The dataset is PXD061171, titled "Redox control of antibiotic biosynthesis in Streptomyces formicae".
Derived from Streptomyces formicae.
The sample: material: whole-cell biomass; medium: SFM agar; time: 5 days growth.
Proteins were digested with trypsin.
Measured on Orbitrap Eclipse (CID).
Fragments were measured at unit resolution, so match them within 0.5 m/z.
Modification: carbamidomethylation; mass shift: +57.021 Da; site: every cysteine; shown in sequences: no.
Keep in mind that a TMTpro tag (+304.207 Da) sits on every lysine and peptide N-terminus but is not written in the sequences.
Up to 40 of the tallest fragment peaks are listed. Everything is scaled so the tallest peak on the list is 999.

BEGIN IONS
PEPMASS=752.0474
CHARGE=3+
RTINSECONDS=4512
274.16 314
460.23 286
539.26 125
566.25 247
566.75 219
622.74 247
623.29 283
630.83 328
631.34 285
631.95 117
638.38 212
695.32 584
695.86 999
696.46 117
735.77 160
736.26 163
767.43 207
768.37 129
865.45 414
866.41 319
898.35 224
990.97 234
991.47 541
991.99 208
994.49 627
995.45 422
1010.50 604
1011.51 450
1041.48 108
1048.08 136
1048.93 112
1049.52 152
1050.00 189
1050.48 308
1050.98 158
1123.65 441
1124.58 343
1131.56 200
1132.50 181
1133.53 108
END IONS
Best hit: AYVEQDLHEIYEGEVR (high, 99%)
Modified residues: only the fixed ones; Calculated monoisotopic mass: 2253.1238 Da; Backbone bonds with an ion: 9 of 15; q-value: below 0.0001; Observed mass: 2253.120 Da
Marked peaks:
y8	994.49
b6	1010.50
b9++	695.32
b14++	991.47
b6 iso1	1011.51
b7	1123.65
y8 iso1	995.45
y7	865.45
b7 iso1	1124.58
b8++	630.83
y2	274.16
y4	460.23
y10++	623.29
y9++	566.25
b12++	898.35
b3	638.38
b4	767.43
y9	1131.56
y9 iso1	1132.50
b4 iso1	768.37
b2	539.26